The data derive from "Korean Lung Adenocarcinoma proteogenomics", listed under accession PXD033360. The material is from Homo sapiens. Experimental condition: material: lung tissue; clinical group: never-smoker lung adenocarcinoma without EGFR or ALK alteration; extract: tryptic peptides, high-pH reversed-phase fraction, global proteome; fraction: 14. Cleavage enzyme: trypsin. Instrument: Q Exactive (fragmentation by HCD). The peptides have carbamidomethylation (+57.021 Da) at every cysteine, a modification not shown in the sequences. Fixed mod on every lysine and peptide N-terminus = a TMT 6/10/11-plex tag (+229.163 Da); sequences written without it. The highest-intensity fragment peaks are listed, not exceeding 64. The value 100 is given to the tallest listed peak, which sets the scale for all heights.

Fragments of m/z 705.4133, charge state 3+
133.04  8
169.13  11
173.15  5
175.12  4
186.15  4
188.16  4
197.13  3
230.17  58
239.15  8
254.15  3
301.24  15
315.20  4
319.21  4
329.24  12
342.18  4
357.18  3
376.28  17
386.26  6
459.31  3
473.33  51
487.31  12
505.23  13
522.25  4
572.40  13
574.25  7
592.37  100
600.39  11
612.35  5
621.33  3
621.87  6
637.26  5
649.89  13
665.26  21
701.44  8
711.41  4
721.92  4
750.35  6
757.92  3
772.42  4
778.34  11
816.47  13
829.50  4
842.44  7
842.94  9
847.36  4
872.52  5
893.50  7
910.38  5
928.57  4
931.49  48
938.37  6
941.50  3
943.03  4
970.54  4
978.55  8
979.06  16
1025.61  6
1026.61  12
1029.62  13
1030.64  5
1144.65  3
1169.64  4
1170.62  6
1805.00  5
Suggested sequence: VGTITDDVRVQEVPK, probability 99%
PTMs: only the fixed ones
Elemental formula: C87[13C]8H162N22[15N]2O29
Explained intensity: 62%
Backbone bonds with an ion: 12 of 14
From protein: Large ribosomal subunit protein eL18 (RPL18, Q07020)
Residues: 83-97
Species: Homo sapiens
Measured neutral mass: 2113.218 Da
Termini: one end was not made by the enzyme
Order taken from the database: V8-R9, Q11-E12
Identified fragments: 592.37 is y8²⁺ | 230.17 is intact tag | 473.33 is y2 | 931.49 is b7 | 376.28 is y1 | 301.24 is a1 | 816.47 is b6 | 572.40 is y3 | 649.89 is y9²⁺ | 329.24 is b1 | 487.31 is b3 | 169.13 is VP-CO internal | 600.39 is b4 | 701.44 is b5 | 893.50 is y14²⁺ | 386.26 is b2 | 829.50 is y5 | 1169.64 is b9-NH3 | 928.57 is y6 | 357.18 is VQE internal | 757.92 is y11²⁺ | 197.13 is VP internal | 459.31 is a3